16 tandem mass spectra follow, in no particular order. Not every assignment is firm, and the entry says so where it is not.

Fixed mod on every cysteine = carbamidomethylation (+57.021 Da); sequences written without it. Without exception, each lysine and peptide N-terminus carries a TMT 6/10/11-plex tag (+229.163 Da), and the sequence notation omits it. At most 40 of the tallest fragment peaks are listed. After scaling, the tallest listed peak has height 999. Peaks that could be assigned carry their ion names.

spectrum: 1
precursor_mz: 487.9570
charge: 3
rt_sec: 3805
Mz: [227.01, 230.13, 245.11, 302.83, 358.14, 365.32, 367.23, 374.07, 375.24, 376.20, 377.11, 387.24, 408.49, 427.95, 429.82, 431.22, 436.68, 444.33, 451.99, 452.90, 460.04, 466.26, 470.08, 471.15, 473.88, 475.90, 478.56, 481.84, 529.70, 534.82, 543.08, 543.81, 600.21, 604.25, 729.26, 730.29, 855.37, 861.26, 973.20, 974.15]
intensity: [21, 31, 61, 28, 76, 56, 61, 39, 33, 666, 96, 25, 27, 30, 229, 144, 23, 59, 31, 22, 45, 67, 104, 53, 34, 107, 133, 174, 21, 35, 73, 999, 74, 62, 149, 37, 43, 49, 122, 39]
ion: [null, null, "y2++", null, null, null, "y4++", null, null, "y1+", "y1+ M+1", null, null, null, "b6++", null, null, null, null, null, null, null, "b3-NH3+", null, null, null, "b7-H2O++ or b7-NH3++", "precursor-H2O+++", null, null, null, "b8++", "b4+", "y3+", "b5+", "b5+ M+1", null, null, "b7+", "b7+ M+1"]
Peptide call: ISGLEEDLK (prob. 0.99)

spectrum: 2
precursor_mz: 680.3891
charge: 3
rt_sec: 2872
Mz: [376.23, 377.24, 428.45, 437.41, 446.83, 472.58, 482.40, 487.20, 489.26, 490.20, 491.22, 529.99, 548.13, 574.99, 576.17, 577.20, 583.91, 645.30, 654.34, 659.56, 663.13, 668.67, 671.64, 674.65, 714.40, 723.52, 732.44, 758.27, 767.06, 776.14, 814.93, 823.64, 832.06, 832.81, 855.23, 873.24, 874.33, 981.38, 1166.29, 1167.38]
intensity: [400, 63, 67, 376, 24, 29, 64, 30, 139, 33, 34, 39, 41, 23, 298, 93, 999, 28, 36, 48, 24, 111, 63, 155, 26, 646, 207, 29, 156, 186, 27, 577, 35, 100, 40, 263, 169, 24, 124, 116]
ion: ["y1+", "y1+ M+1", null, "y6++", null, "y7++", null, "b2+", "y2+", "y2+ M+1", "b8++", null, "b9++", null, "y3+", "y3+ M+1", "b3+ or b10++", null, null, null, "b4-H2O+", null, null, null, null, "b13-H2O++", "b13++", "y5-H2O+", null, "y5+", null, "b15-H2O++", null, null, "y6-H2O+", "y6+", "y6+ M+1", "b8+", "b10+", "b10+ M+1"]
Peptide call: EQPPAGTANAPTVSIK (prob. 0.99)

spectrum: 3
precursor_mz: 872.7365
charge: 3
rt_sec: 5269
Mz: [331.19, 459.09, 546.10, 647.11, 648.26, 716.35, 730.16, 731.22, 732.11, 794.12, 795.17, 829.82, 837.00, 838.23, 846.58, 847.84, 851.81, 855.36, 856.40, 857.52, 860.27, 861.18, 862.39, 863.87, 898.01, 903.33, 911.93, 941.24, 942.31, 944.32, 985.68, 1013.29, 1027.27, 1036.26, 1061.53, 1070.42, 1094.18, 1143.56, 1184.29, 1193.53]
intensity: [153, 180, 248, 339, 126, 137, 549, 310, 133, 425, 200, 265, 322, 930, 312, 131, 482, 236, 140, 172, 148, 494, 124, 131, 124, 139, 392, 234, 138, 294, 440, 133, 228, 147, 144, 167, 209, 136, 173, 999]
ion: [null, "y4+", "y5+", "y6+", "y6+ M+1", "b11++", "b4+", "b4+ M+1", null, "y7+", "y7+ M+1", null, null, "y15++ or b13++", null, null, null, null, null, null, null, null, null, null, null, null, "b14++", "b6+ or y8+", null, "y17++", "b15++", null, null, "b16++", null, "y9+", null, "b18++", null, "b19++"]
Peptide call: WDQAPNGFDNGDEFFTSQVGR (prob. 0.90)

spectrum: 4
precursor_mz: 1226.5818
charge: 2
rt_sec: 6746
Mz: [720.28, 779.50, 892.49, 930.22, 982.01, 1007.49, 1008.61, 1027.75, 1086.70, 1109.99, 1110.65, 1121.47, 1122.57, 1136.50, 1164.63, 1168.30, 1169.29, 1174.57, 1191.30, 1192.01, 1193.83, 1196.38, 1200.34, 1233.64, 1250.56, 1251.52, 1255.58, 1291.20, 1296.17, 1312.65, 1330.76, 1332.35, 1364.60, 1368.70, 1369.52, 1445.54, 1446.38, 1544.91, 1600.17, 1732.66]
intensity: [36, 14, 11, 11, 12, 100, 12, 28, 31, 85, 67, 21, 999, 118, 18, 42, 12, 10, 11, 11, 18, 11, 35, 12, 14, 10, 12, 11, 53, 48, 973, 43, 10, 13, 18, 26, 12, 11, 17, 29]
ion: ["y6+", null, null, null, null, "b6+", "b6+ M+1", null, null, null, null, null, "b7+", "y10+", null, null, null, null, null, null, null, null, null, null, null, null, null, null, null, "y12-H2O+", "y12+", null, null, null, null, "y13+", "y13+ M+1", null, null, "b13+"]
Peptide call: EFLCLDDPPGPFDSLEESR (prob. 0.90)

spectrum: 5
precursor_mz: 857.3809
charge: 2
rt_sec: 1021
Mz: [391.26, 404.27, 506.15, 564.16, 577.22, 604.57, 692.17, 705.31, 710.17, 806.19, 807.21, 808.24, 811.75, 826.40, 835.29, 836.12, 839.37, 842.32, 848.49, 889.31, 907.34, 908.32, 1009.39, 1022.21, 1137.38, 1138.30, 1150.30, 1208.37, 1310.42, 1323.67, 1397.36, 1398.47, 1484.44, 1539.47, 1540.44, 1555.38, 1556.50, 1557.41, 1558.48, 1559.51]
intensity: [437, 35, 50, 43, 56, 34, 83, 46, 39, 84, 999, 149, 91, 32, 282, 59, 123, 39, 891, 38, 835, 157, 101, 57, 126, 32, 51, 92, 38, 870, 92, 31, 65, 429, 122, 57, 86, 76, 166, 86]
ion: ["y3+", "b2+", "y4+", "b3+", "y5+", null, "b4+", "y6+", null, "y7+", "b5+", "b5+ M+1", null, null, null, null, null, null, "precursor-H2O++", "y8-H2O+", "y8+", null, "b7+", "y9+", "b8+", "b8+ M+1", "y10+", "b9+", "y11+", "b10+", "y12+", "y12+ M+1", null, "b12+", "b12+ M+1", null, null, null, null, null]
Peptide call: SSCQDTTQADTDR (prob. 0.99)

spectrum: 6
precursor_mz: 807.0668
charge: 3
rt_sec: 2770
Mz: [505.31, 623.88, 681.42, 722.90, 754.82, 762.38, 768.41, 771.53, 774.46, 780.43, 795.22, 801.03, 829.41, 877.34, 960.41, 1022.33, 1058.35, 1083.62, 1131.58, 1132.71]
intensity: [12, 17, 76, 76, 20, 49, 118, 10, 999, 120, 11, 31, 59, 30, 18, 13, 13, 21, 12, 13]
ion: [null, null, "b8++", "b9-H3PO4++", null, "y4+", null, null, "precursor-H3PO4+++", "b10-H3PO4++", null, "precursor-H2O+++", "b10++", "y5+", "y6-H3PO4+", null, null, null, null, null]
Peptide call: ETNVSKEDT[Phospho]DQEEK (prob. 0.75); else ETNVS[Phospho]KEDTDQEEK (prob. 0.10)
These differ only in where the modification sits.

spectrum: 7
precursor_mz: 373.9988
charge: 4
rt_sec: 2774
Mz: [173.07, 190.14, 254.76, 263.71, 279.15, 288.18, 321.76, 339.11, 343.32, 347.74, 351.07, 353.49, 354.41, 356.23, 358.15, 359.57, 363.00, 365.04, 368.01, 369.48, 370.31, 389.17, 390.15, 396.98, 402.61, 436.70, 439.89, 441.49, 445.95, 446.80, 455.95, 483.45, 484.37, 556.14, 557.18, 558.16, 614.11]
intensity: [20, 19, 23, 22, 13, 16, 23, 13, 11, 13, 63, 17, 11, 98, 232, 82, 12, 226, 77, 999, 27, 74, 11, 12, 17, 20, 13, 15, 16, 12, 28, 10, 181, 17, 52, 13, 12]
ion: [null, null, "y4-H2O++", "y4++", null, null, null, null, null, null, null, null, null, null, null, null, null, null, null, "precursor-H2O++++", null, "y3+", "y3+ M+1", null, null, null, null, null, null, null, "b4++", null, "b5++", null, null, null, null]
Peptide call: IKPLGHTLR (prob. 0.99)

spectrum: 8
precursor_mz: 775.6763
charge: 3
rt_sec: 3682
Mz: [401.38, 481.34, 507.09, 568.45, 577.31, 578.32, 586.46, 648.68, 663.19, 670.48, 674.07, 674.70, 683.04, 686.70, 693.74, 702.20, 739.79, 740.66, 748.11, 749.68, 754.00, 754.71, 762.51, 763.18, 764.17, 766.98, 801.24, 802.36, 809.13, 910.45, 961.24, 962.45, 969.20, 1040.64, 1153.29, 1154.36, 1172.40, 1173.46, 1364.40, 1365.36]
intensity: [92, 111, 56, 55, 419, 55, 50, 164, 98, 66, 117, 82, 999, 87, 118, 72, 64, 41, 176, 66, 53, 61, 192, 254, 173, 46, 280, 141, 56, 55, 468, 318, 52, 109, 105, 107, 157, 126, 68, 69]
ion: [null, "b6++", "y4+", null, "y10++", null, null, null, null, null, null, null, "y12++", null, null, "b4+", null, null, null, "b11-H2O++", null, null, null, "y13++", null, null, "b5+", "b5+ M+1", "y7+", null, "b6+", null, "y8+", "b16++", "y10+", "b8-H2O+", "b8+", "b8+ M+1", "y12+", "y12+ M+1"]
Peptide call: NGDWVCPNPSCGNMNFAR (prob. 0.90)

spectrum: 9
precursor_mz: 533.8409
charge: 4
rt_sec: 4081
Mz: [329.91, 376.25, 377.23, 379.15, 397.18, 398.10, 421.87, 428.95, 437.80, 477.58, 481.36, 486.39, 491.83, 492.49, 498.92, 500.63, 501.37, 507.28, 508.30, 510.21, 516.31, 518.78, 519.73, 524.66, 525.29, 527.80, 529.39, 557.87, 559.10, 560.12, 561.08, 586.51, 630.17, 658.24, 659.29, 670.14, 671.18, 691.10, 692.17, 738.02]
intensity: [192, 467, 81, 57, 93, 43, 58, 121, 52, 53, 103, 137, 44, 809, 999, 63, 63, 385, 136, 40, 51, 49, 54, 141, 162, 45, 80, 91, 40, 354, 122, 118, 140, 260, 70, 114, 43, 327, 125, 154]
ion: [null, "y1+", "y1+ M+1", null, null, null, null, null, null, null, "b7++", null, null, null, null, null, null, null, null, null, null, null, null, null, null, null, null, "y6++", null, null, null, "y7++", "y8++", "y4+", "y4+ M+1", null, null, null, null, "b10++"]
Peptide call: LLVFTASGVKPQGK (prob. 0.99)

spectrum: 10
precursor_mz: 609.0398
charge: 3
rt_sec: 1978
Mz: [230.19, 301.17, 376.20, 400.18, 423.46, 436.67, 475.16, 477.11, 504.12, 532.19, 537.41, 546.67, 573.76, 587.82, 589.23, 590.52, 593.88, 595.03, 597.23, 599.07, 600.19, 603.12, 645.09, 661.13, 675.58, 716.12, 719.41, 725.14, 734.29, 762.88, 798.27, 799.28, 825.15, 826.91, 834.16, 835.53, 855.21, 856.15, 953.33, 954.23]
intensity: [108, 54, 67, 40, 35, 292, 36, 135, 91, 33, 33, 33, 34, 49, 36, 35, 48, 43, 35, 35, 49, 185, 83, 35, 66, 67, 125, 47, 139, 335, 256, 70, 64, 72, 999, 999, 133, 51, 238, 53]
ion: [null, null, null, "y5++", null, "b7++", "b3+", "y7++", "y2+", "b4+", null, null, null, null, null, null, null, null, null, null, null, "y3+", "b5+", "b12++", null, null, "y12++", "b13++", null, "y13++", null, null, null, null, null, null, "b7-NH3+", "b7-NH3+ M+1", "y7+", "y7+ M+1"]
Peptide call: ASSGIARPGPVVQK (prob. 0.99)

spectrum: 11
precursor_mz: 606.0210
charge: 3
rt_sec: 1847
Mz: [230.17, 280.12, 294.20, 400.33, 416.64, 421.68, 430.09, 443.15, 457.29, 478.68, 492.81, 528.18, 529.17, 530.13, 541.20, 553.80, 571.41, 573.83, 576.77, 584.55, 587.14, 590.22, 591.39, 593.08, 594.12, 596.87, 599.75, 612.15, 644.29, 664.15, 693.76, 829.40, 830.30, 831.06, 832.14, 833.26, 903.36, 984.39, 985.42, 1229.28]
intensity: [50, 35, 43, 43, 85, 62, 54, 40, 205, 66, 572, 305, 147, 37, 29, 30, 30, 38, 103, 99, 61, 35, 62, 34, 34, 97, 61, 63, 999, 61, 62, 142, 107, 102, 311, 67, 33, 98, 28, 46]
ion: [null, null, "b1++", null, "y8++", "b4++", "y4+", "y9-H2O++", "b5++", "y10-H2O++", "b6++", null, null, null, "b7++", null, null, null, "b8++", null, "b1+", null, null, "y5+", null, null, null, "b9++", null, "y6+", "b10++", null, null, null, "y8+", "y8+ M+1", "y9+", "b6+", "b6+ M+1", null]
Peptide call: KPSAAAPAAYPTGR (prob. 0.99)

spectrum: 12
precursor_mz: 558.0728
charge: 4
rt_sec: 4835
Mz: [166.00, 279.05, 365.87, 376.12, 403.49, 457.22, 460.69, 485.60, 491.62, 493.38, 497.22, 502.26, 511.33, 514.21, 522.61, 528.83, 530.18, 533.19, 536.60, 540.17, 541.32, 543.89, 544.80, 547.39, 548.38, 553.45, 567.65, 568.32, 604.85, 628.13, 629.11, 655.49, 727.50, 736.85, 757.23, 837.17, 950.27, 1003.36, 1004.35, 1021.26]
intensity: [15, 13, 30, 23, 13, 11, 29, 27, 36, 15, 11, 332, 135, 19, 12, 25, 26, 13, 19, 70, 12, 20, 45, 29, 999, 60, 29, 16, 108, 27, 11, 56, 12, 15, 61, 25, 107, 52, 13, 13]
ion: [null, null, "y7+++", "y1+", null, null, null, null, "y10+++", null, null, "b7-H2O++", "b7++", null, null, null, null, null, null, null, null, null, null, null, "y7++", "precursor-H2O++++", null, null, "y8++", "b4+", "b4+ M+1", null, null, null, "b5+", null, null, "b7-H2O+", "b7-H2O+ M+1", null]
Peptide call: ELGVEYTLPPLHFQK (prob. 0.99)

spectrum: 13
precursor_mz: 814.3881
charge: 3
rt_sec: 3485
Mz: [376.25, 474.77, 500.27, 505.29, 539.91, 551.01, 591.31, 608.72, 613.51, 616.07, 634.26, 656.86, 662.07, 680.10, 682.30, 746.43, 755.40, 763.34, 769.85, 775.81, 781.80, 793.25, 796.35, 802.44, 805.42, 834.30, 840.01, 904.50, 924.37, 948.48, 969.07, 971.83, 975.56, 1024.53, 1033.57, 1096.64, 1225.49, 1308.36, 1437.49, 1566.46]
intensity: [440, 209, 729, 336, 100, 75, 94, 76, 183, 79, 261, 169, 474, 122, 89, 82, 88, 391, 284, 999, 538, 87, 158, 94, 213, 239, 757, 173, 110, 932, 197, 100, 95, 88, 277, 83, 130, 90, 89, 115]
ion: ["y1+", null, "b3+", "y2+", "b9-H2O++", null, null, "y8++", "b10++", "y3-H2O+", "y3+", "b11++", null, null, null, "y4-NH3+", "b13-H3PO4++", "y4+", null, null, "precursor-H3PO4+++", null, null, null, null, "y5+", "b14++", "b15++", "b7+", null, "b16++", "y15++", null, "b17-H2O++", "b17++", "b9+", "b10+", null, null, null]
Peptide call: AAQPPTETAESS[Phospho]QAEEEK (prob. 0.90); else AAQPPTETAES[Phospho]SQAEEEK (prob. 0.10)
These differ only in where the modification sits.

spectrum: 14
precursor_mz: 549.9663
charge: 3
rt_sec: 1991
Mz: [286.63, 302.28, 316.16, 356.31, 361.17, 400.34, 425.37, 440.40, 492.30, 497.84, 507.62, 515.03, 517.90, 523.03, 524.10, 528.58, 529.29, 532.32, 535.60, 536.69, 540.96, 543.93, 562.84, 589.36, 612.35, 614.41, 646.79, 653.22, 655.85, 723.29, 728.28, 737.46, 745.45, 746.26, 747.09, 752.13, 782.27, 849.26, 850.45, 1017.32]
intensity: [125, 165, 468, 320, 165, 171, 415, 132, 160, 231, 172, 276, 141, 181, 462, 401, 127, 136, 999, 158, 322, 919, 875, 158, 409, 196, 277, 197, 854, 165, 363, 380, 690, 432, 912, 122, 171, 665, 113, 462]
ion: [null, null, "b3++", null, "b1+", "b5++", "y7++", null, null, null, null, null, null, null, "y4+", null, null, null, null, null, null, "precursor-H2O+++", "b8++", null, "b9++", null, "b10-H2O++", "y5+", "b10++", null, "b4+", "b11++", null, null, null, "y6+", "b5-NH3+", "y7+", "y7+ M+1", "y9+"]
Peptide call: MNRPAPVEVSYR (prob. 0.99)

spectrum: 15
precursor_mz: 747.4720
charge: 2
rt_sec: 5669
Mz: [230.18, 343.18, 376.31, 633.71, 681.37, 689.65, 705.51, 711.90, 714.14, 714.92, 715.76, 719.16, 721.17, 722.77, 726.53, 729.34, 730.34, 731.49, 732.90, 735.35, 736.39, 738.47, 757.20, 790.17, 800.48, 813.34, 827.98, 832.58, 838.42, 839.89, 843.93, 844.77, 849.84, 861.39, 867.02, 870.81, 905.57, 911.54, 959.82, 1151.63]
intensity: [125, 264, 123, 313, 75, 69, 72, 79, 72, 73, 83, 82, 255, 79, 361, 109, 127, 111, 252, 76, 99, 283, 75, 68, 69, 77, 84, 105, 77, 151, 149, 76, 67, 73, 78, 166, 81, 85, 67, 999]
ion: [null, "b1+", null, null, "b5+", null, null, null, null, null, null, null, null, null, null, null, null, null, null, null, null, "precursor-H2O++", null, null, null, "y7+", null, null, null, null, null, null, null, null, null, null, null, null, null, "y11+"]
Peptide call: LPAAVAQLVNLR (prob. 0.60)

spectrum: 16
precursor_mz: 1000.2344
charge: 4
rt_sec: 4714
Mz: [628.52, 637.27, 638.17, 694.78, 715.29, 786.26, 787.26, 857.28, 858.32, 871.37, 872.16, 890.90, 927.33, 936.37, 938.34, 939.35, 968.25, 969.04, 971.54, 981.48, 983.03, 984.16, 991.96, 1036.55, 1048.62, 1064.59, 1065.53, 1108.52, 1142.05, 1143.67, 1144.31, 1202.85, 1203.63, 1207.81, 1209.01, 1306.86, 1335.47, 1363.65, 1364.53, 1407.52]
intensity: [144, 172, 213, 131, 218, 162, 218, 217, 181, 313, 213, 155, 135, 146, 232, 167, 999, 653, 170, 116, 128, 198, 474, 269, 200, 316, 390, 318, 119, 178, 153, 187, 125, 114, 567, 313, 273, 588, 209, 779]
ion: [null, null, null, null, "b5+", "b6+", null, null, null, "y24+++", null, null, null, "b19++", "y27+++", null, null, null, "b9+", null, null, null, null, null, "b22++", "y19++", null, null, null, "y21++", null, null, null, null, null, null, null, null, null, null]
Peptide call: GLESVAAGGSQSGGPVEASGPAEAGSCDPDHSAEATVK (prob. 0.60)

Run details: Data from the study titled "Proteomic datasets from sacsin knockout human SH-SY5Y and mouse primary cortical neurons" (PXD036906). The material is from Mus musculus. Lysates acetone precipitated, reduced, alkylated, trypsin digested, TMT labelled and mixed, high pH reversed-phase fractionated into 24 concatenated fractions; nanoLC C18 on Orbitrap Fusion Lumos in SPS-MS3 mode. Digestion enzyme: trypsin. Ion dissociation was performed by CID. Fragment m/z values are accurate only to about 0.5.